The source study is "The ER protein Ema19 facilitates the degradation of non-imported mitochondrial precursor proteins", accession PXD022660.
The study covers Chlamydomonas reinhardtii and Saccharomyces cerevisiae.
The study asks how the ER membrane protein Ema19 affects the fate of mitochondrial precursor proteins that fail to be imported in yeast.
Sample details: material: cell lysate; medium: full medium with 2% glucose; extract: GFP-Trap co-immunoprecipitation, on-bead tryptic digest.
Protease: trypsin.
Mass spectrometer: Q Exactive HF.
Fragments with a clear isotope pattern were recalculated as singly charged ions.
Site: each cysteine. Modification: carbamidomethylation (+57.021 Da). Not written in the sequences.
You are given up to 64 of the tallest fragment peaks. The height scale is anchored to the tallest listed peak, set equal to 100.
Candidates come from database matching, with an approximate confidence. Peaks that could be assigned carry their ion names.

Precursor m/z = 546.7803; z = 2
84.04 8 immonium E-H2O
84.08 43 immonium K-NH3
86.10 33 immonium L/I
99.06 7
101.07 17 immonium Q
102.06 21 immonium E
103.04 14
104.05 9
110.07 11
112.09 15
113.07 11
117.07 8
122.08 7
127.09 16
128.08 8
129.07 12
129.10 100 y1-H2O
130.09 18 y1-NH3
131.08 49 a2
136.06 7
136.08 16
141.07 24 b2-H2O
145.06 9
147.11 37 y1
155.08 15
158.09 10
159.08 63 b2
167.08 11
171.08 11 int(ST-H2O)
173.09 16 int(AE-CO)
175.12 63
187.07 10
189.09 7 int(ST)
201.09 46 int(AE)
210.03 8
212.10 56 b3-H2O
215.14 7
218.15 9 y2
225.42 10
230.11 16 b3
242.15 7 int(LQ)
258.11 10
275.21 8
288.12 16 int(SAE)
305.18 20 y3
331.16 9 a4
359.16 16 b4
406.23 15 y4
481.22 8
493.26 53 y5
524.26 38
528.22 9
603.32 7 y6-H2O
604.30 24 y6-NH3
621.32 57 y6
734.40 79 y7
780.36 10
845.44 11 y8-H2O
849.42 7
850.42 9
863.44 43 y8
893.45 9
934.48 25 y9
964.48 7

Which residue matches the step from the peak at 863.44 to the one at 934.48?
Spacing 71.04 -> alanine (A), residue mass 71.04.

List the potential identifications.
ASAELQSTSAK
Certainty: 0.99